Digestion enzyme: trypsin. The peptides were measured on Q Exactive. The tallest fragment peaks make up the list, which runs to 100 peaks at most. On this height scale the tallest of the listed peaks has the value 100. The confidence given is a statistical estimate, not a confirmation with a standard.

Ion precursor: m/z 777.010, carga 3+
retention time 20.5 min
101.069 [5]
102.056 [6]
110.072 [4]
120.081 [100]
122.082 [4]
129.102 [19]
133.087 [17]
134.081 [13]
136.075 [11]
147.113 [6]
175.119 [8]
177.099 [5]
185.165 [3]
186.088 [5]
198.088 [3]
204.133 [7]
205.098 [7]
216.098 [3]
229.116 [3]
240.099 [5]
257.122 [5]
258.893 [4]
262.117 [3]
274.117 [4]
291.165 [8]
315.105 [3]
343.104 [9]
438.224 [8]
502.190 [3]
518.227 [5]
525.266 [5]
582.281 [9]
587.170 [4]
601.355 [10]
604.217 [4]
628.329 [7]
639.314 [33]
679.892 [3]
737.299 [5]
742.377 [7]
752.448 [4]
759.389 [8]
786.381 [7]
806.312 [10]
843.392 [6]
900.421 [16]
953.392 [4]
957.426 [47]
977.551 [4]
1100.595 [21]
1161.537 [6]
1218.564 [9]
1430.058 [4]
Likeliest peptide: QGACFGGAGGFGTGGFGGGFGGSFSGK
Confidence in the match: 90%
Peak assignments: 101.07 is a1 | 120.08 is immonium F | 129.10 is y1-H2O | 147.11 is y1 | 186.09 is b2 | 198.09 is int(GTG-H2O) | 204.13 is y2 | 205.10 is int(FG) | 216.10 is int(GTG) | 240.10 is b3-NH3 | 257.12 is b3 | 262.12 is int(FGG) | 291.17 is y3 | 343.10 is b4-NH3 | 525.27 is y5 | 582.28 is y6 | 604.22 is b7-NH3 | 639.31 is y7 | 786.38 is y8 | 806.31 is b10 | 843.39 is y9 | 900.42 is y10 | 953.39 is b11 | 957.43 is y11 | 1161.54 is y13 | 1218.56 is y14